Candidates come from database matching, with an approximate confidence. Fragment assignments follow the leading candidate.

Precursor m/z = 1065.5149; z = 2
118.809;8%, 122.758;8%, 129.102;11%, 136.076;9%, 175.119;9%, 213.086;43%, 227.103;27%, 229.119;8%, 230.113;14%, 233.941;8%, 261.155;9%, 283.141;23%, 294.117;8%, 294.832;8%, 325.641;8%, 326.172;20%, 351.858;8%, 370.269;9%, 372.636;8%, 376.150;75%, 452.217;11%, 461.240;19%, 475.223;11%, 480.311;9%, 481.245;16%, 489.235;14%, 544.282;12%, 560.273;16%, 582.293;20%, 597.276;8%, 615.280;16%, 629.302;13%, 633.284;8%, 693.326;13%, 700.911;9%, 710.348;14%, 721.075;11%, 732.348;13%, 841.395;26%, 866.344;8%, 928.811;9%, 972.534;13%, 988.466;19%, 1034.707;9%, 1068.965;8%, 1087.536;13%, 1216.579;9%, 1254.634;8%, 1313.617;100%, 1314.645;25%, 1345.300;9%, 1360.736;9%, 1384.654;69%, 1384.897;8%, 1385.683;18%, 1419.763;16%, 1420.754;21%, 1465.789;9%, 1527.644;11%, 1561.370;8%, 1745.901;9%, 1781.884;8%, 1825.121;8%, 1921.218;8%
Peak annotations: y2 +NK at 261.155, y4 +GY at 481.245, y5 +T at 582.293, y6 +Q at 710.348, y7 +M at 841.395, y8 +F at 988.466, y9 +V at 1087.536, y10 +E at 1216.579, y11 +P at 1313.617, y12 +A at 1384.654, b6 at 633.284, y6-17 at 693.326, b5-18 at 452.217, b6-18 at 615.280, a2 at 129.102, internal PEV at 326.172, internal PDY at 376.150, internal PDYI at 489.235, internal PDYIA at 560.273, internal PEVFMQ at 732.348, immonium Y at 136.076
Call: VGTPDYIAPEVFMQTGYNK
Reliability: 0.99
Not ruled out: -
PTMs: none; Theoretical neutral mass: 2129.0139 Da; Share of listed intensity explained: 49%; Bond coverage: 11 of 18; Precursor neutral mass: 2129.015 Da

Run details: Sample origin: Homo sapiens. Sample details: clinical group: histologically normal; time: adult; material: CD8+ T cells; extract: SDS-PAGE gel protein fractionation; method: gel fractionation, LTQ Orbitrap Elite; fraction: 20. How were the ions fragmented? By HCD.